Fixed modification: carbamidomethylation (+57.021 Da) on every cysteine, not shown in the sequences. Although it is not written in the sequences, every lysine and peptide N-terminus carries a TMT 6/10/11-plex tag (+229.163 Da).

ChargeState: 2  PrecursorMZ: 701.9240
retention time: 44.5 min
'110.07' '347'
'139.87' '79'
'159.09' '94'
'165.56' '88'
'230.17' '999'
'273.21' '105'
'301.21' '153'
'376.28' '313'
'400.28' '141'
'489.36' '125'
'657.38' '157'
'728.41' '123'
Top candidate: AVQEAWLK
Certainty: almost certain, 99%
Alternative assignments: n/a
Formula: C60[13C]8H109N13[15N]2O16 | Error: -3.7 ppm | Intensity explained: 81% | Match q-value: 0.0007 | Protein match: Enoyl-CoA delta isomerase 1, mitochondrial (eci1, A0A8M1P1C1) | Species: Danio rerio | Stretches of unproven order: Q3-E4
Assignments: 159.09 [W immonium], 230.17 [cleaved tag], 273.21 [a1], 301.21 [b1], 376.28 [y1], 400.28 [b2], 489.36 [y2], 657.38 [b4], 728.41 [b5]

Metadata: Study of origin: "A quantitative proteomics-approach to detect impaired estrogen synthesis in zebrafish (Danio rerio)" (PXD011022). The sample derives from Danio rerio. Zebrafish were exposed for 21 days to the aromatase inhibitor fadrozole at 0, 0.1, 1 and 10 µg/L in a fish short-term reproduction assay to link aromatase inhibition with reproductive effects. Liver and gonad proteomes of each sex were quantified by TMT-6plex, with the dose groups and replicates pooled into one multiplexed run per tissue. Sample details: material: liver; time: 21 days exposure. Enzyme used for proteolysis: trypsin. Acquired on Q Exactive.